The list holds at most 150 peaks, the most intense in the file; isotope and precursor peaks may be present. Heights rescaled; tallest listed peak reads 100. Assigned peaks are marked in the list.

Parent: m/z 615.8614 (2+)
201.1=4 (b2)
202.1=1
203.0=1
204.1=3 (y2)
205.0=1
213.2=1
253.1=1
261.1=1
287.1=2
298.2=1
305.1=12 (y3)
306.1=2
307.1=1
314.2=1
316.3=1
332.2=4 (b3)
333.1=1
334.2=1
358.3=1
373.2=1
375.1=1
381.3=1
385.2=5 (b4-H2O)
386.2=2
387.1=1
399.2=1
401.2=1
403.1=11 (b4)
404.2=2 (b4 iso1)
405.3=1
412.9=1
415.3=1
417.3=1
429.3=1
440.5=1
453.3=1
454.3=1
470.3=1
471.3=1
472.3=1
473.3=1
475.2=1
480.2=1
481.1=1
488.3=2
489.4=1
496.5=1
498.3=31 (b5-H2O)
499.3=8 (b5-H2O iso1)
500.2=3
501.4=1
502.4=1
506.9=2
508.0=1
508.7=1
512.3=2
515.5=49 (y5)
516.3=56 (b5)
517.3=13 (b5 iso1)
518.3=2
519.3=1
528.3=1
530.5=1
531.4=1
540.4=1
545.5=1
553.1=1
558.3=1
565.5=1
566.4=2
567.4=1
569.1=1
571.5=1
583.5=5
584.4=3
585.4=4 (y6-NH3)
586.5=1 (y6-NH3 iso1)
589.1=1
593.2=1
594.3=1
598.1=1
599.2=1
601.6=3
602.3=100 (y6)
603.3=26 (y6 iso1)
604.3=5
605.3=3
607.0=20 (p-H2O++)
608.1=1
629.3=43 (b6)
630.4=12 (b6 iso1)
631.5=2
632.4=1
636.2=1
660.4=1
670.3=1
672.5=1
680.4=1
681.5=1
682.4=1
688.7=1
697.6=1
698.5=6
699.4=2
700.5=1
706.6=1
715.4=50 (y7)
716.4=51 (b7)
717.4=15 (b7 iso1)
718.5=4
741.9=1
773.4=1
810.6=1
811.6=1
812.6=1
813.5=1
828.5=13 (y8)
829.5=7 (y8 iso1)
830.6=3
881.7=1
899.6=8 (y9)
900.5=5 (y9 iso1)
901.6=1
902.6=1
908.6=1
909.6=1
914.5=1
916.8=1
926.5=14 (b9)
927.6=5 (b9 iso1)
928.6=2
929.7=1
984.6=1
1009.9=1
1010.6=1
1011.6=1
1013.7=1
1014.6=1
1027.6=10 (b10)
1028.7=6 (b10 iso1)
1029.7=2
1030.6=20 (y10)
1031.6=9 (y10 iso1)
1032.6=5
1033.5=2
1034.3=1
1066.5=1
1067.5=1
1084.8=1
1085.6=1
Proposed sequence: TVMAILSPLTGK
How sure: confident
Molecular formula: C55H99N13O16S; Theoretical neutral mass: 1229.7053 Da; Intensity explained: 84%; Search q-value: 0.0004; Residues whose order the peaks leave open: T1-V2, P8-L9, G11-K12

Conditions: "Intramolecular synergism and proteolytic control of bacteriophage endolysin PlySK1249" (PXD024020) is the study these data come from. The study's record names Streptococcus agalactiae FSL S3-026 and Streptococcus dysgalactiae subsp. equisimilis SK1249. Digestion: trypsin. Low-resolution MS/MS; allow 0.5 m/z on fragment masses.